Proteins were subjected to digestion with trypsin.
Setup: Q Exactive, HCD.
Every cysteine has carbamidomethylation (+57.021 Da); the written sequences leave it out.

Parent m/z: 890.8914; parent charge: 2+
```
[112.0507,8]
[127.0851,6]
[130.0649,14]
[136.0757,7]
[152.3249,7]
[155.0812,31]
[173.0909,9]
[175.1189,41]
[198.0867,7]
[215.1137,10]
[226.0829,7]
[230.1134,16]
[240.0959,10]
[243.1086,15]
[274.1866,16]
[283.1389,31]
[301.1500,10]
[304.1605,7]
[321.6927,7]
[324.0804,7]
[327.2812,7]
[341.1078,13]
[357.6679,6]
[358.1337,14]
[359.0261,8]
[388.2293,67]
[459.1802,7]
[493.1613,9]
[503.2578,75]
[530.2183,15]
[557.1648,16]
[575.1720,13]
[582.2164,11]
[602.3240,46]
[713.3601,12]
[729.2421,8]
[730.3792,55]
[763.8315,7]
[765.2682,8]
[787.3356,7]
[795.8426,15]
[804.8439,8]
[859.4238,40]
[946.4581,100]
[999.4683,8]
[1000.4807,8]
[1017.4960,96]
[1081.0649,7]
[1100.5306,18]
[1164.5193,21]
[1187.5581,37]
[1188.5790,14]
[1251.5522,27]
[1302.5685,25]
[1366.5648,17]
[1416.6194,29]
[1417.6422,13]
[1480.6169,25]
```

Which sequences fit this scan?
ATQNDSM(ox)ASEQVDNVR
Estimated probability: 99%

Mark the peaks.
175.1189 y1 +R
274.1866 y2 +V
388.2293 y3 +N
503.2578 y4 +D
602.3240 y5 +V
730.3792 y6 +Q
859.4238 y7 +E
946.4581 y8 +S
1017.4960 y9 +A
1164.5193 y10 +M(ox)
1251.5522 y11 +S
1366.5648 y12 +D
1480.6169 y13 +N
804.8439 y14²⁺ +Q
173.0909 b2 +AT
301.1500 b3 +Q
530.2183 b5 +ND
713.3601 y6-NH3
999.4683 y9-H2O
1000.4807 y9-NH3
1100.5306 y10-CH4SO
1187.5581 y11-CH4SO
795.8426 y14-H2O²⁺
155.0812 b2-H2O
283.1389 b3-H2O
215.1137 int QN-CO
230.1134 int TQ
243.1086 int QN
358.1337 int QND
459.1802 int TQND

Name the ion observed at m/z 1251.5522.
You are looking at y11 at m/z 1251.5522, which corresponds to the last 11 residues (SMASEQVDNVR), charge 1+.

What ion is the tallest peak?
For m/z 946.4581, the assignment is y8: the last 8 residues (SEQVDNVR), charge 1+.

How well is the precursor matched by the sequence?
Error -0.6 ppm vs. calculated m/z 890.8920.

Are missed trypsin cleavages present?
Missed sites: 0.